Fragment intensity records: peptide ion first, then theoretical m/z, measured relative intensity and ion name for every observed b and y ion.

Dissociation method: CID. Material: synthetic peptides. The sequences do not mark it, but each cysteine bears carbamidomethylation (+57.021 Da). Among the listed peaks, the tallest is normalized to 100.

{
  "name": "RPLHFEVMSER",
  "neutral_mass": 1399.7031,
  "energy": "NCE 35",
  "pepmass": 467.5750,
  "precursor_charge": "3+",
  "masses": [175.1190,184.1263,196.1004,252.6557,254.1611,261.6207,304.1616,311.1549,326.1899,367.2452,375.6762,390.7112,391.1936,440.2454,449.2104,504.3041,517.7398,522.2341,549.2817,574.2819,613.8030,621.3025,651.3726,750.3451,780.4152,879.4835,897.4135,1010.5240,1034.4724,1097.5560,1147.5564,1244.6093],
  "heights": [4,1,1,15,3,1,2,1,22,9,1,100,100,26,7,58,6,43,2,2,3,55,4,25,5,3,8,1,1,1,1,1],
  "ann": ["y1","b3++","y3++","b4++","b2","y4++","y2","y5++","b5++","b3","y6++","b6++","y3","b7++","y7++","b4","y8++","y4","b9++","y9++","b10++","y5","b5","y6","b6","b7","y7","b8","y8","b9","y9","y10"]
}

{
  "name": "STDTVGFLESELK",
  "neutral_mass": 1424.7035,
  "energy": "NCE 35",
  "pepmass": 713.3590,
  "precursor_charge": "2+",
  "masses": [260.1969,304.1139,389.2395,405.1616,433.2369,476.2715,504.2300,511.2819,561.2515,605.3141,619.3192,669.8430,708.3199,718.3981,821.4039,865.4666,922.4880,950.4465,1021.5565,1037.4786,1122.6041,1166.5211,1237.6311,1279.6052,1338.6787],
  "heights": [3,5,3,6,1,19,19,2,5,15,6,3,1,4,6,14,100,8,13,3,7,3,7,5,1],
  "ann": ["y2","b3","y3","b4","y7++","y4","b5","y9++","b6","y5","y11++","y12++","b7","y6","b8","y7","y8","b9","y9","b10","y10","b11","y11","b12","y12"]
}

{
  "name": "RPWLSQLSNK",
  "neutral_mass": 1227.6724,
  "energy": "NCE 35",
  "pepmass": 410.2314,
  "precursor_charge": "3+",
  "masses": [131.0815,147.1128,231.1396,254.1611,261.1557,277.1659,295.1689,320.6819,338.6848,348.1878,384.7112,395.2269,440.2405,441.2532,461.2718,484.7693,488.2665,536.7929,541.7907,553.3245,589.3304,640.3566,676.3624,768.4152,789.4465,968.5312,975.5258],
  "heights": [1,6,13,85,6,21,21,64,37,73,49,15,8,79,92,17,100,2,5,44,40,18,29,12,1,1,1],
  "ann": ["y2++","y1","y4++","b2","y2","b4++","y5++","b5++","y6++","y3","b6++","y7++","b3","b7++","y4","b8++","y8++","y9++","b9++","b4","y5","b5","y6","b6","y7","b8","y8"]
}

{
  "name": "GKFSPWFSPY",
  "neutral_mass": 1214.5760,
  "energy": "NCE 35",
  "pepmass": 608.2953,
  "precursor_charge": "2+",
  "masses": [182.0812,186.1237,259.1421,279.1339,333.1921,352.1818,366.1660,420.2242,469.2320,513.2344,517.2769,517.7584,579.7845,699.3137,703.3562,796.3665,850.4246,883.3985,937.4567,1030.4669,1034.5094,1158.5619],
  "heights": [2,4,1,41,3,1,26,53,11,7,14,14,100,6,16,75,39,4,51,14,1,1],
  "ann": ["y1","b2","b5++","y2","b3","b6++","y3","b4","b8++","y4","b5","b9++","y9++","y5","b6","y6","b7","y7","b8","y8","b9","y9"]
}

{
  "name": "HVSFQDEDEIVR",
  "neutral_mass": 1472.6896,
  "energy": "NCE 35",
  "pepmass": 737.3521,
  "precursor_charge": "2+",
  "masses": [237.1346,274.1874,324.1666,387.2714,422.1852,438.2089,471.2350,502.2382,516.3140,544.2200,575.7724,599.2936,619.2884,631.3409,650.2962,668.8226,714.3206,760.3835,843.3632,875.4105,958.3901,1003.4691,1087.4327,1150.5375,1200.5167,1237.5696,1299.5852,1336.6379],
  "heights": [18,1,2,3,1,1,1,1,13,1,1,3,1,4,1,4,10,13,2,12,9,9,3,13,2,100,3,9],
  "ann": ["b2","y2","b3","y3","b7++","y7++","b4","y8++","y4","b9++","y9++","b5","y10++","y5","b11++","y11++","b6","y6","b7","y7","b8","y8","b9","y9","b10","y10","b11","y11"]
}

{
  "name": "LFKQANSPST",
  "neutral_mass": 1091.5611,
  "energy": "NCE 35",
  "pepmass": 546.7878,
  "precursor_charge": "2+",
  "masses": [207.0975,261.1598,304.1503,389.2547,391.1823,395.2163,443.7427,487.2587,490.2458,505.2253,517.3133,576.2624,588.3504,702.3933,704.3210,789.4254,832.4159,886.4781,973.5101,979.4843],
  "heights": [4,25,63,9,65,1,9,58,10,20,14,10,32,76,41,71,100,1,6,6],
  "ann": ["y2","b2","y3","b3","y4","b7++","b8++","b9++","y9++","y5","b4","y6","b5","b6","y7","b7","y8","b8","b9","y9"]
}

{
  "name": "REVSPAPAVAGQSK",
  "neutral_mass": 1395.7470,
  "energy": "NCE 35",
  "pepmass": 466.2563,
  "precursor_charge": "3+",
  "masses": [143.5791,147.1128,234.1448,285.1557,286.1510,295.1689,320.6743,362.2034,369.2007,379.2138,385.2194,404.7192,414.7323,419.2249,454.2534,472.2514,490.2620,506.7747,518.2827,556.3090,569.3042,582.3120,589.3304,620.8303,625.8280,640.3413,660.3675,757.4203,808.4312,828.4574,907.4996,925.5101,978.5367,1035.5582],
  "heights": [1,1,1,6,1,3,9,2,10,79,1,14,1,43,37,3,100,1,3,1,1,2,12,1,3,48,4,10,5,1,1,1,1,1],
  "ann": ["b2++","y1","y2","b5++","b2","y6++","b6++","y3","b7++","y8++","b3","b8++","y9++","y4","b9++","b4","y5","y11++","b11++","y12++","b5","b12++","y6","y13++","b13++","b6","y7","y8","b8","y9","b9","y10","b10","b11"]
}

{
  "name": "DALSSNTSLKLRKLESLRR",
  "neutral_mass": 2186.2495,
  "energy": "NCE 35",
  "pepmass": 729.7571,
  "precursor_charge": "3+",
  "masses": [266.1717,300.1554,331.2201,387.1874,387.2350,444.3041,451.2825,474.2195,509.2642,529.3331,531.3362,585.8751,588.2624,643.8568,649.9226,660.3787,689.3101,706.4646,707.9042,749.9807,764.4463,773.4628,776.3421,800.5045,828.9676,857.5259,872.4836,889.4261,901.0419,901.5578,929.0256,944.5580,1001.1000,1007.0762,1017.5211,1036.6185,1057.6589,1130.6052,1170.7429,1286.7063,1298.8379,1411.9220,1414.8013,1527.8854,1656.9279,1714.0446,1857.0439],
  "heights": [3,4,1,4,4,1,2,1,1,3,6,5,1,3,8,5,4,4,10,11,5,3,1,14,9,25,4,2,47,47,4,100,19,78,4,1,1,1,1,1,1,1,1,1,1,2,1],
  "ann": ["y4++","b3","y2","b4","y6++","y3","y7++","b5","b10++","y8++","y4","y9++","b6","b12++","y10++","y5","b7","y11++","b13++","y12++","b14++","y6","b8","y13++","b15++","y14++","b16++","b9","y15++","y7","b17++","y16++","y17++","b18++","b10","y18++","y8","b11","y9","b12","y10","y11","b13","b14","b15","y14","b17"]
}

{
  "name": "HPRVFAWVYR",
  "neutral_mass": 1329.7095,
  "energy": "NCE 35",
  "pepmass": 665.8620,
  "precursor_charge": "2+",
  "masses": [235.1190,319.1821,338.1823,347.6872,391.2201,421.2214,437.2507,447.7403,490.2885,497.2745,548.8062,578.8062,597.3326,623.3300,637.3569,694.3671,708.3940,841.4355,894.4733,940.5040,993.5417,1096.6051,1156.6051,1193.6578],
  "heights": [11,1,17,1,6,7,7,11,9,15,100,15,71,28,50,12,10,27,12,41,20,7,26,2],
  "ann": ["b2","b5++","y2","y5++","b3","y6++","y3","b7++","b4","b8++","y8++","b9++","y9++","y4","b5","y5","b6","y6","b7","y7","b8","y8","b9","y9"]
}

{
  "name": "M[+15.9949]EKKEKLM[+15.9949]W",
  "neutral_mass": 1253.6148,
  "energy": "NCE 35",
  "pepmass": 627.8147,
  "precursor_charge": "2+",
  "masses": [205.0972,267.1412,277.0853,297.1594,352.1326,395.7100,405.1802,425.7282,452.2520,465.2166,489.7757,525.7698,533.2752,554.2970,593.3116,662.3178,722.3542,790.4128,850.4492,903.4968,978.5441,1050.5322,1107.5867],
  "heights": [5,1,9,1,15,1,6,3,7,9,25,100,16,10,20,8,18,11,24,14,14,3,1],
  "ann": ["y1","b4++","b2","y4++","y2","b6++","b3","y6++","b7++","y3","y7++","b8++","b4","y8++","y4","b5","y5","b6","y6","b7","y7","b8","y8"]
}

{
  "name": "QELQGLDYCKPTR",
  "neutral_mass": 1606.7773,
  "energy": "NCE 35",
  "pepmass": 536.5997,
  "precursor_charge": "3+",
  "masses": [175.1190,187.1133,251.1608,258.1085,276.1666,331.1761,371.1925,373.2194,412.7078,470.2213,499.2511,501.3144,555.2740,618.2899,619.3033,661.3450,666.8163,669.3566,675.8453,717.3401,740.3666,784.3835,824.4083,939.4353,947.4469,1107.4775],
  "heights": [4,1,3,4,1,2,7,6,22,64,2,8,100,1,36,2,1,1,39,1,5,1,1,1,1,1],
  "ann": ["y1","y3++","y4++","b2","y2","y5++","b3","y3","y6++","y7++","b4","y4","y9++","b10++","y10++","y5","b11++","b6","y11++","b12++","y12++","b7","y6","y7","b8","b9"]
}